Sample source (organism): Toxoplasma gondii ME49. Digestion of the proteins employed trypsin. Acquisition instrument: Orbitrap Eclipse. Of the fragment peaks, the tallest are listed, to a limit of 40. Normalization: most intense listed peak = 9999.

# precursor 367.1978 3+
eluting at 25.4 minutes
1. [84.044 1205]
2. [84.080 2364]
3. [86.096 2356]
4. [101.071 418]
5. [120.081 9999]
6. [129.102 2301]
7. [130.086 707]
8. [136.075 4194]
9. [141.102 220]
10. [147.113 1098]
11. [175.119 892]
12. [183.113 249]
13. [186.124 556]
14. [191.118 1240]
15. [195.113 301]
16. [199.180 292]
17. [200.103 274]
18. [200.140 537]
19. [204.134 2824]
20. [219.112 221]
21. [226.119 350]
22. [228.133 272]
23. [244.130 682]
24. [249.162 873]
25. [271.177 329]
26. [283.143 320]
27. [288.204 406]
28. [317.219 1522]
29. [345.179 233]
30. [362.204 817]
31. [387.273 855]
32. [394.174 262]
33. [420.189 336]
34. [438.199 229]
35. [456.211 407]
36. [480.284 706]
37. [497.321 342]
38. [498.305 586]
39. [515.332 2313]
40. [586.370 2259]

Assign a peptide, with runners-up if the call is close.
KDTQFYLGK, 99%

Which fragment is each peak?
y1	147.113
y2	204.134
y3	317.219
y4	480.284
b2	244.130
b3	345.179
y1-H2O	129.102
y1-NH3	130.086
y2-H2O	186.124
b2-H2O	226.119
b4-NH3	456.211
imm(Q-NH3)	84.044
imm(K-NH3)	84.080
imm(L/I)	86.096
imm(Q)	101.071
imm(F)	120.081
imm(Y)	136.075

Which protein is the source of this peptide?
Ribosomal protein RPL35A (RPL35A, A0A125YPQ7), residues 44 to 52.

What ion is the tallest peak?
m/z 120.081, ion imm(F), the immonium ion of phenylalanine.

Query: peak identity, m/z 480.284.
m/z: 480.284 | Ion: y4 | Description: the last 4 residues (YLGK), charge 1+